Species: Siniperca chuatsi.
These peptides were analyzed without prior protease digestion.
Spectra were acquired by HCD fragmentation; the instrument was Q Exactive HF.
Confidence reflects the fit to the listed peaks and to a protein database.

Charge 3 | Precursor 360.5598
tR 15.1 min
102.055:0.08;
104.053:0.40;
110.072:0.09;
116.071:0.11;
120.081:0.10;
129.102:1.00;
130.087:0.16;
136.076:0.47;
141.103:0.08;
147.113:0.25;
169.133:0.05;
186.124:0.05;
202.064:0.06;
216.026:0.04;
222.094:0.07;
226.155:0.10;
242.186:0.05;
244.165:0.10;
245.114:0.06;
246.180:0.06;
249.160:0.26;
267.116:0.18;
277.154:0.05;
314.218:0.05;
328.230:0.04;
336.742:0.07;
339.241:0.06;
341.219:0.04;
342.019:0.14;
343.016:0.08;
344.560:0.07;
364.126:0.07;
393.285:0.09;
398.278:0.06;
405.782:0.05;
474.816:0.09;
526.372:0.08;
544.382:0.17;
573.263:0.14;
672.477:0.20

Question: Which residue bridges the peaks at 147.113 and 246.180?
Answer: They sit 99.067 apart, and that matches valine (V) (residue mass 99.068).

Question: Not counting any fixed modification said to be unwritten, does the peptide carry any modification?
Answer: Negative.

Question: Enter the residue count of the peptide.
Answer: It contains 9 residues.

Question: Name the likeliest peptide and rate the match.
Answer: MYLKGKLVK (confidence 0.99)

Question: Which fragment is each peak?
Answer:
| m/z | ion |
|---|---|
| 104.05 | imm(M) |
| 129.10 | y1-H2O |
| 130.09 | y1-NH3 |
| 136.08 | imm(Y) |
| 147.11 | y1 |
| 186.12 | int. KG |
| 242.19 | int. LK |
| 246.18 | y2 |
| 249.16 | int. YL-CO |
| 267.12 | a2 |
| 277.15 | int. YL |
| 314.22 | int. KGK |
| 328.23 | y6-NH3++ |
| 336.74 | y6++ |
| 393.29 | y7++ |
| 398.28 | int. GKLV |
| 474.82 | y8++ |
| 544.38 | y5 |
| 672.48 | y6 |